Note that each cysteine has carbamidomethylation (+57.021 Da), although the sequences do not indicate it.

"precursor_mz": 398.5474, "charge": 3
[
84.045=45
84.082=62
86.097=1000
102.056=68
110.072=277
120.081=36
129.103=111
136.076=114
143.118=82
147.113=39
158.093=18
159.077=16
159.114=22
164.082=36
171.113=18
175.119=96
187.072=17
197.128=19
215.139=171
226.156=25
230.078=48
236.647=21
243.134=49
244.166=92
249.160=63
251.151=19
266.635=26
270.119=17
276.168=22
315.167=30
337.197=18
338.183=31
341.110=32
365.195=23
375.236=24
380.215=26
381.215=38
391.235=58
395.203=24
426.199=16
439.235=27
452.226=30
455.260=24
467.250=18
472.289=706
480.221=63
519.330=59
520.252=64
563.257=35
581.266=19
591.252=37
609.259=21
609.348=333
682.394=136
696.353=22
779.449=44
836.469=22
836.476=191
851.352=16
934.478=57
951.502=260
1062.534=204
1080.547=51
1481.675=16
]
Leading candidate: IEN(+0.98)GGLHPVTR, probability 99%
Modified residues: deamidation on N3
Molecular formula: C51H84N16O17
Precursor mass error: +0.3 ppm
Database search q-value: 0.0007
Protein match: Phenylalanine--tRNA ligase alpha subunit (pheS, A0AA42QZR0)
Protein positions: 101-111
Taxon: Enterobacter cloacae
Observed mass: 1192.620 Da
Assigned peaks: y1 175.119; y2 276.168; y3 375.236; y4 472.289; y4(2+) 236.647; y5 609.348; y7 779.449; y8 836.476; y9 951.502; y10 1080.547; b2 243.134; y1-NH3 158.093; y4-NH3 455.260; y9-NH3 934.478; y9-H2O(2+) 467.250; y10-H2O 1062.534; a2 215.139; int GL-CO 143.118; int GL 171.113; int PV 197.128; int N(+0.98)GG 230.078; int LH 251.151; int GGLH 365.195; imm. E-H2O 84.045; imm. L/I 86.097; imm. E 102.056; imm. H 110.072

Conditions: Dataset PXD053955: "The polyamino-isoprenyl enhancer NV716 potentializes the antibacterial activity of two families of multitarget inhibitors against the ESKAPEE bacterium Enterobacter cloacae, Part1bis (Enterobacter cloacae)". Species of origin: Enterobacter cloacae. Experimental condition: strain: ATCC 23355; material: cell lysate; extract: streptavidin enrichment of click-labelled proteins. Proteins were cut into peptides with trypsin. Analysis was carried out on Q Exactive Plus. The peak lists were processed by MaxQuant, which moves fragments of known charge to their 1+ m/z.